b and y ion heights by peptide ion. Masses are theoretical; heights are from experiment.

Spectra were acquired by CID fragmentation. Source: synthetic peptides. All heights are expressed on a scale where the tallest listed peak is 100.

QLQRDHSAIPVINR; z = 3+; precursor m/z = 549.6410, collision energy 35
299.687=17.00 [y5 2+]
356.229=1.00 [y6 2+]
389.701=6.00 [b6 2+]
402.246=5.00 [y3]
433.217=7.00 [b7 2+]
468.736=28.00 [b8 2+]
501.314=4.00 [y4]
503.793=6.00 [y9 2+]
525.278=47.00 [b9 2+]
526.310=28.00 [b4]
598.367=100.00 [y5]
623.339=3.00 [b11 2+]
639.357=1.00 [y11 2+]
641.337=2.00 [b5]
703.387=6.00 [y12 2+]
711.451=8.00 [y6]
759.929=1.00 [y13 2+]
778.395=2.00 [b6]
782.488=7.00 [y7]
869.520=5.00 [y8]
1049.549=4.00 [b9]

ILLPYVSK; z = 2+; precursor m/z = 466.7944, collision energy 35
227.175=50.98 [b2]
340.259=18.01 [b3]
353.710=9.00 [y6 2+]
410.252=1.00 [y7 2+]
593.329=52.00 [y5]
706.413=100.00 [y6]
819.497=5.00 [y7]

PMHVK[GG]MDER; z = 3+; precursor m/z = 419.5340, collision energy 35
152.584=3.00 [y2 2+]
175.119=10.00 [y1]
229.101=2.00 [b2]
233.118=2.00 [b4 2+]
304.162=100.00 [y2]
354.187=32.01 [b5 2+]
366.159=20.00 [b3]
396.687=35.01 [y5 2+]
446.221=15.00 [y6 2+]
465.228=20.00 [b4]
477.220=77.00 [b7 2+]
514.751=9.00 [y7 2+]
541.742=5.00 [b8 2+]
550.229=26.00 [y4]
580.271=18.01 [y8 2+]
707.366=3.00 [b5]
792.367=7.00 [y5]
891.435=2.00 [y6]

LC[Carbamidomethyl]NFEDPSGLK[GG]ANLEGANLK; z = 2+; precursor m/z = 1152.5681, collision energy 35
374.240=3.00 [y3]
388.165=3.00 [b3]
445.277=2.00 [y4]
502.298=13.00 [y5]
535.233=6.00 [b4]
586.325=2.00 [y10 2+]
631.341=9.00 [y6]
664.276=4.00 [b5]
671.378=2.00 [y12 2+]
714.894=1.00 [y13 2+]
744.425=9.00 [y7]
763.420=9.00 [y14 2+]
779.303=24.00 [b6]
780.859=2.00 [b13 2+]
820.934=3.00 [y15 2+]
858.468=16.00 [y8]
876.356=2.00 [b7]
929.505=27.00 [y9]
930.433=12.00 [b16 2+]
958.989=3.00 [y17 2+]
963.388=5.00 [b8]
1016.011=6.00 [y18 2+]
1020.409=4.00 [b9]
1022.973=2.00 [b18 2+]
1079.515=5.00 [b19 2+]
1096.026=16.00 [y19 2+]
1133.493=10.00 [b10]
1171.643=20.00 [y10]
1284.727=5.00 [y11]
1341.749=13.00 [y12]
1375.631=10.00 [b11]
1428.781=5.00 [y13]
1446.668=6.00 [b12]
1525.833=100.00 [y14]
1560.711=4.00 [b13]
1640.860=18.99 [y15]
1673.795=4.00 [b14]
1769.903=5.00 [y16]
1802.838=6.00 [b15]
1916.971=1.00 [y17]
1930.896=2.00 [b17]

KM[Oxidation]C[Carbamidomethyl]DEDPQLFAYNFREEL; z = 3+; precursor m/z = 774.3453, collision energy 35
273.648=2.00 [y4 2+]
276.138=2.00 [b2]
340.623=2.00 [b5 2+]
390.187=4.00 [y3]
510.692=4.00 [b8 2+]
521.254=2.00 [y8 2+]
546.288=14.00 [y4]
551.195=3.00 [b4]
567.234=21.00 [b9 2+]
594.788=18.99 [y9 2+]
640.768=43.99 [b10 2+]
651.330=8.00 [y10 2+]
676.286=72.02 [b11 2+]
680.238=8.00 [b5]
693.357=18.99 [y5]
715.359=7.00 [y11 2+]
757.818=58.01 [b12 2+]
763.886=24.00 [y12 2+]
795.265=9.00 [b6]
807.400=23.00 [y6]
814.840=23.00 [b13 2+]
821.399=3.00 [y13 2+]
888.374=30.00 [b14 2+]
892.318=6.00 [b7]
943.434=3.00 [y15 2+]
966.424=37.99 [b15 2+]
970.463=30.00 [y7]
1020.376=5.00 [b8]
1023.449=4.00 [y16 2+]
1030.946=18.01 [b16 2+]
1041.500=21.00 [y8]
1095.467=70.02 [b17 2+]
1096.967=100.00 [y17 2+]
1133.460=10.00 [b9]
1188.568=12.00 [y9]
1280.529=2.00 [b10]
1301.652=3.00 [y10]
1351.566=2.00 [b11]

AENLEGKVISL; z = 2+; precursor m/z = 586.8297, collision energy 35
201.087=9.00 [b2]
219.134=43.99 [y2]
315.130=9.00 [b3]
332.218=8.00 [y3]
421.224=2.00 [b8 2+]
428.214=15.00 [b4]
431.286=3.00 [y4]
477.766=9.00 [b9 2+]
486.790=6.00 [y9 2+]
521.282=34.01 [b10 2+]
551.311=1.00 [y10 2+]
557.257=21.00 [b5]
559.381=5.00 [y5]
614.278=4.00 [b6]
616.403=33.01 [y6]
742.373=6.00 [b7]
745.445=32.01 [y7]
841.441=27.00 [b8]
858.529=6.00 [y8]
954.525=100.00 [b9]
972.572=7.00 [y9]
1041.557=12.00 [b10]

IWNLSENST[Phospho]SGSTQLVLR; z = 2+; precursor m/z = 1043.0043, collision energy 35
300.171=7.00 [b2]
387.271=48.00 [y3]
414.214=31.01 [b3]
480.777=1.00 [y9 2+]
500.355=66.02 [y4]
527.298=21.00 [b4]
571.284=2.00 [y10 2+]
614.330=17.00 [b5]
614.800=6.00 [y11 2+]
628.414=48.00 [y5]
671.822=6.00 [y12 2+]
729.462=60.01 [y6]
743.372=24.00 [b6]
779.859=15.00 [y14 2+]
816.494=35.01 [y7]
836.401=7.00 [y15 2+]
857.415=37.99 [b7]
873.515=100.00 [y8]
893.423=36.01 [y16 2+]
944.447=23.00 [b8]
960.547=75.00 [y9]
986.462=75.98 [y17 2+]
1125.461=5.00 [b9]
1141.561=27.00 [y10]
1212.493=7.00 [b10]
1228.593=38.99 [y11]
1269.515=7.00 [b11]
1342.636=66.02 [y12]
1356.547=14.00 [b12]
1457.594=6.00 [b13]
1471.679=26.00 [y13]
1558.711=60.99 [y14]
1585.653=7.00 [b14]
1671.795=18.99 [y15]
1698.737=13.00 [b15]
1785.838=5.00 [y16]
1797.806=18.01 [b16]
1910.890=8.00 [b17]

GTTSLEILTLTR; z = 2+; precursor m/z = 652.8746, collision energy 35
276.167=26.32 [y2]
347.156=1.05 [b4]
389.251=33.69 [y3]
460.240=11.58 [b5]
490.298=100.00 [y4]
573.840=9.47 [y10 2+]
589.283=9.47 [b6]
603.382=33.69 [y5]
624.364=10.53 [y11 2+]
702.367=17.90 [b7]
716.466=25.27 [y6]
815.451=61.04 [b8]
845.509=54.74 [y7]
916.499=23.16 [b9]
958.593=9.47 [y8]
1029.583=15.78 [b10]
1045.625=5.26 [y9]
1130.630=8.42 [b11]
1146.673=3.16 [y10]